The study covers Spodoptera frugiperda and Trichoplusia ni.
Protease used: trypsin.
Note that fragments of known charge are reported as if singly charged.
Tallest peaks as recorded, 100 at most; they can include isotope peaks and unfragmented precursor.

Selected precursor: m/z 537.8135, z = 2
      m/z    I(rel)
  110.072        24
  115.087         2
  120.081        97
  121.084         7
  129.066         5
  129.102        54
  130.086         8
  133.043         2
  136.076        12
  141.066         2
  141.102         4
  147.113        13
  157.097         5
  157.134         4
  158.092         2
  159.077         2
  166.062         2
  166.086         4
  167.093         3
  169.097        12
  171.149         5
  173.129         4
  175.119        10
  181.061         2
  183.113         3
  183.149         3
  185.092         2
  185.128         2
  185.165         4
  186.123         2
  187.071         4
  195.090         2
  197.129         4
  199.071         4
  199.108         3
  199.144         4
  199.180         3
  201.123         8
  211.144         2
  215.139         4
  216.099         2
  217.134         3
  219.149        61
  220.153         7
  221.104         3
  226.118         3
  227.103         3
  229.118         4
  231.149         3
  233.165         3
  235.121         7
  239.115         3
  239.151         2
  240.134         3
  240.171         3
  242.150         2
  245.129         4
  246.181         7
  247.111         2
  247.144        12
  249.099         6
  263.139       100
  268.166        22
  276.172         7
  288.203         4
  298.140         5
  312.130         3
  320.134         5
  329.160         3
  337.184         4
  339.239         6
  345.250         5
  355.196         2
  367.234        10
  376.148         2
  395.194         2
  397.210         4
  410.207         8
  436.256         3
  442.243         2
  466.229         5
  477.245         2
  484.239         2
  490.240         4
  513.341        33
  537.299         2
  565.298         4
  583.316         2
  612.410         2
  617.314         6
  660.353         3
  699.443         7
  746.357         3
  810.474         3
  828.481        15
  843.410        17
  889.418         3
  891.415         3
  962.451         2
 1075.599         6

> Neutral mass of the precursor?
Using (m/z − 1.00728) × 2, the mass is 1073.612 Da.

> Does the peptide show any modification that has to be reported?
The answer is no.

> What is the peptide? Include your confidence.
FVESVPAVVK
How sure: 99%

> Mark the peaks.
147.113 y1, 246.181 y2, 345.250 y3, 513.341 y5, 612.410 y6, 699.443 y7, 828.481 y8, 247.144 b2, 129.102 y1-H2O, 130.086 y1-NH3, 810.474 y8-H2O, 219.149 a2, 268.166 internal VPA, 355.196 internal SVPA, 367.234 internal VPAV, 120.081 imm. F, 121.084 imm. F isotope, 220.153 a2 isotope

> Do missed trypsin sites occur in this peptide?
Count: 0.

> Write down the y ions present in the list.
y1, y2, y3, y5, y6, y7 and y8.

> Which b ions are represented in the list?
b2.

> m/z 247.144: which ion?
The signal at m/z 247.144 is annotated b2: the first 2 residues (FV), charge 1+.